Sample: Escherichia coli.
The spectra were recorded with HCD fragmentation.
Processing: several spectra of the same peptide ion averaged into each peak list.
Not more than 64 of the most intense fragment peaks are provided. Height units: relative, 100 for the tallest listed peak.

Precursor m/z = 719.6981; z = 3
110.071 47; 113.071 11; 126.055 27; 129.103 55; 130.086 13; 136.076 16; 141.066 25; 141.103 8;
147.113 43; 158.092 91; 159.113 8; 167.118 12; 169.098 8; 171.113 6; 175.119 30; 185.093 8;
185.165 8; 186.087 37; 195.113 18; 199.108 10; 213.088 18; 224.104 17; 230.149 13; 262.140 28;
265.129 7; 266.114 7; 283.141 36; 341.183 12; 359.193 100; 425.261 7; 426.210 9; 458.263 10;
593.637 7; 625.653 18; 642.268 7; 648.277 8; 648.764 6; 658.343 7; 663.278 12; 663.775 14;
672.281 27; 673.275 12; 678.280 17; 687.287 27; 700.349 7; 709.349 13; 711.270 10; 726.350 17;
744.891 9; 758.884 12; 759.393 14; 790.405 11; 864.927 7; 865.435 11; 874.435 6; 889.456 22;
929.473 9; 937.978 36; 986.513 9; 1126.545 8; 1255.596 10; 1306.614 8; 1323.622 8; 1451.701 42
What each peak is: y(1) +K (147.113), y(2) +D (262.140), y(3) +P (359.193), y(4) +V (458.263), y(13) (1451.701), y(13)++ (726.350), y(14)++ +K (790.405), y(16)++ +PT (889.456), y(17)++ +P (937.978), y(17)+++ (625.653), y(18)++ +P (986.513), b(2) +NA (186.087), b(3) +P (283.141), y(1)-H2O (129.103), y(1)-NH3 (130.086), y(3)-H2O (341.183), y(17)-NH3++ (929.473), b(3)-H2O (265.129), b(3)-NH3 (266.114), a(2) (158.092), int. AP-CO (141.103), int. PP-CO (167.118), int. AP (169.098), int. PT-CO (171.113), int. PD-CO (185.093), int. PP (195.113), int. PT (199.108), int. PD (213.088), int. TK (230.149)
Best candidate: NAPPPTKPVETQTQSTVPDK with a sodium ion in place of a proton (+21.982 Da); the site is not settled
Posterior probability: 0.99